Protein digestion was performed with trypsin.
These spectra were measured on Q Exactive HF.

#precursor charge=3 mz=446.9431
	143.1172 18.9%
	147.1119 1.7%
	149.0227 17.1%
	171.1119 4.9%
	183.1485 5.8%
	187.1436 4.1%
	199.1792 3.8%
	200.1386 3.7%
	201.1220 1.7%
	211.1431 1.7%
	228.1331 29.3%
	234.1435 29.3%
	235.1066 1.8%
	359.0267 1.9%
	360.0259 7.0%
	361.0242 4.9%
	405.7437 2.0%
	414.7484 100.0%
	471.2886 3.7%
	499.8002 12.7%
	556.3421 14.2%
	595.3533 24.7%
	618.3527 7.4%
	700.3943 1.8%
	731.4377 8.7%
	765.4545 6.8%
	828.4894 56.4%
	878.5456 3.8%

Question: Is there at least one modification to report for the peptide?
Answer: The answer is yes: deamidation on N11.

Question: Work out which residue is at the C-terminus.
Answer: Lysine (K).

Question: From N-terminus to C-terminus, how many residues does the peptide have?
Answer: It has 13 residues.

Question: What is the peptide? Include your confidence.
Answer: GGILGLPLIRN[+0.9840]SK 98%

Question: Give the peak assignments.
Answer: y1 (147.1119); y2 (234.1435); y5 (618.3527); y6 (731.4377); y7 (828.4894); y7^2+ (414.7484); y8^2+ (471.2886); y9^2+ (499.8002); y10^2+ (556.3421); b3 (228.1331); y7-H2O^2+ (405.7437); a3 (200.1386); int(GI-CO) (143.1172); int(GI) (171.1119); int(LP-CO) (183.1485); int(LP) (211.1431); int(PLIRN[+0.9840]) (595.3533)

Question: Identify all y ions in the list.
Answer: y1, y2, y5, y6, y7, y8, y9 and y10.

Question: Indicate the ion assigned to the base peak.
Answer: You are looking at y7^2+ at m/z 414.7484, which corresponds to the last 7 residues (PLIRNSK), charge 2+.

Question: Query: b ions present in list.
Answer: b3.